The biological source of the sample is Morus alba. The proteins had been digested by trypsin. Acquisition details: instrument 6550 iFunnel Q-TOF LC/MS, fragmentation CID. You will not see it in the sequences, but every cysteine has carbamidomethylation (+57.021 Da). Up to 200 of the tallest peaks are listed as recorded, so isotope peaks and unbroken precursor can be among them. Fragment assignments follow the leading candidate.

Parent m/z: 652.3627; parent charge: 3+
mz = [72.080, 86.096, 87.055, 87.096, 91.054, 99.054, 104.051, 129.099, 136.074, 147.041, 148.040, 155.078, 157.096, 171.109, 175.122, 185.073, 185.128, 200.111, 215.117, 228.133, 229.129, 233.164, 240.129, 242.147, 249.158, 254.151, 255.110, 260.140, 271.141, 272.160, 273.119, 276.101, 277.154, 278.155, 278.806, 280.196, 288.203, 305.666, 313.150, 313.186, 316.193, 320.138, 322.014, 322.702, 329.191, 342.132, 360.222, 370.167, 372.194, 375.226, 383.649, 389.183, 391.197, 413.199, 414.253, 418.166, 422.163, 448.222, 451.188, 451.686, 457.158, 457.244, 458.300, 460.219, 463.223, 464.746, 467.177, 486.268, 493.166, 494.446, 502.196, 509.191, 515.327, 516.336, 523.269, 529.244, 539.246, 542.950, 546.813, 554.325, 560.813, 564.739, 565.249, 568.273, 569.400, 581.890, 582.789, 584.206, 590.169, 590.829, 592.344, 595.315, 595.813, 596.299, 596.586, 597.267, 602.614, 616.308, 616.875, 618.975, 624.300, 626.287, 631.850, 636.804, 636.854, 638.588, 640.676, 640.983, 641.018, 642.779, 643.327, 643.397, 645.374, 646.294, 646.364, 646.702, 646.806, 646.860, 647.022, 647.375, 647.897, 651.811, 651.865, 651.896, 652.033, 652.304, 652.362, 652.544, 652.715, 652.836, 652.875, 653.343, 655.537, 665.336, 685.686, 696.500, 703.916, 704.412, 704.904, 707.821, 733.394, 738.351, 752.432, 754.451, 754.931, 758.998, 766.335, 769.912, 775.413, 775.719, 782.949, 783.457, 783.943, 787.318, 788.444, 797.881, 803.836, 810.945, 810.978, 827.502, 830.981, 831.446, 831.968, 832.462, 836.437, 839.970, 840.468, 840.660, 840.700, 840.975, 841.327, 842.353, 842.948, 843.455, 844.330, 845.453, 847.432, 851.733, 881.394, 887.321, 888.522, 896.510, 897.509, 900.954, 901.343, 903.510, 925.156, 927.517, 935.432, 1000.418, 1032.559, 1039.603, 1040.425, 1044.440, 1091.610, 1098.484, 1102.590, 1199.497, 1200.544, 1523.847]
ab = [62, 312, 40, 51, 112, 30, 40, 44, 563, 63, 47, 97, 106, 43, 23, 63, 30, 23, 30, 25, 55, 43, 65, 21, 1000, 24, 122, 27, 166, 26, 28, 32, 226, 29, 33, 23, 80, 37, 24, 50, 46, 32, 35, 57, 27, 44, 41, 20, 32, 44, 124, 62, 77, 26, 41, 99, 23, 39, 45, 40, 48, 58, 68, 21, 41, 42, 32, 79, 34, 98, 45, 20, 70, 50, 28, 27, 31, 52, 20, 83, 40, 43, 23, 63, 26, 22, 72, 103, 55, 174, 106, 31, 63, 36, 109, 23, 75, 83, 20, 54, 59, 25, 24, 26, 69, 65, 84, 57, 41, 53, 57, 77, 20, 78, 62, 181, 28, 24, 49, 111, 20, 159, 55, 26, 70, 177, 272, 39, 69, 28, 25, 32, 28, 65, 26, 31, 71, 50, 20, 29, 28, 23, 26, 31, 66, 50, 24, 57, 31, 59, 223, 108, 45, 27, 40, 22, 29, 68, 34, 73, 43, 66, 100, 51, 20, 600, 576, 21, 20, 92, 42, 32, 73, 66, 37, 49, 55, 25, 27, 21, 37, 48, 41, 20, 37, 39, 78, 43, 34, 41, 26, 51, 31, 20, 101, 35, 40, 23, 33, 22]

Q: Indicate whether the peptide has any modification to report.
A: None to report.

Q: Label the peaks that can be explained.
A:
| m/z | ion |
|---|---|
| 733.394 | y6 |
| 590.829 | y10^2 |
| 647.375 | y11^2 |
| 703.916 | y12^2 |
| 782.949 | y14^2 |
| 839.970 | y15^2 |
| 896.510 | y16^2 |
| 277.154 | b2 |
| 391.197 | b3 |
| 448.222 | b4 |
| 215.117 | y2-NH3 |
| 249.158 | a2 |
| 646.364 | p-H2O^3 |
| 652.362 | p^3 |
| 228.133 | internal IN |
| 242.147 | internal IQ |
| 254.151 | internal GTI-H2O |
| 255.110 | internal NGT-H2O |
| 272.160 | internal GTI |
| 273.119 | internal NGT |
| 86.096 | imm L/I |
| 87.055 | imm N |
| 136.074 | imm Y |
| 278.155 | b2 M+1 |
| 704.412 | y12^2 M+1 |
| 783.457 | y14^2 M+1 |
| 840.468 | y15^2 M+1 |
| 840.975 | y15^2 M+2 |

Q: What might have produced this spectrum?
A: {"YINGTIIPRPPPIQYGR": "90%"}